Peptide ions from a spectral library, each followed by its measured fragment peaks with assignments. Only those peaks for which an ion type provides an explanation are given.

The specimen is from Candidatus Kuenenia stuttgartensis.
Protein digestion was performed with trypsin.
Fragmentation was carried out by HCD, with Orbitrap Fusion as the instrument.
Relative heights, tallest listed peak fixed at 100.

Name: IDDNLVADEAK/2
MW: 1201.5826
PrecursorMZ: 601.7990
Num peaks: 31
129.103 18 y1-H2O
147.114 13 y1
185.166 13 int. LV-CO
200.141 73 y2-H2O
201.125 26 a2
213.161 8 int. LV
218.151 22 y2
228.136 30 int. NL
229.120 31 b2
230.078 8 int. DN
316.116 9 int. ADE
329.184 12 y3-H2O
343.163 10 int. DNL
344.147 10 b3
345.106 17 int. DDN
347.194 14 y3
387.153 8 int. ADEA
430.195 12 a4
441.164 13 b4-NH3
458.191 29 b4
462.222 20 y4
533.260 76 y5
543.280 10 a5
571.276 10 b5
592.802 9 precursor-H2O++
632.328 100 y6
745.413 27 y7
859.457 23 y8
974.484 52 y9
1072.485 11 y10-NH3
1089.511 72 y10
How sure: very high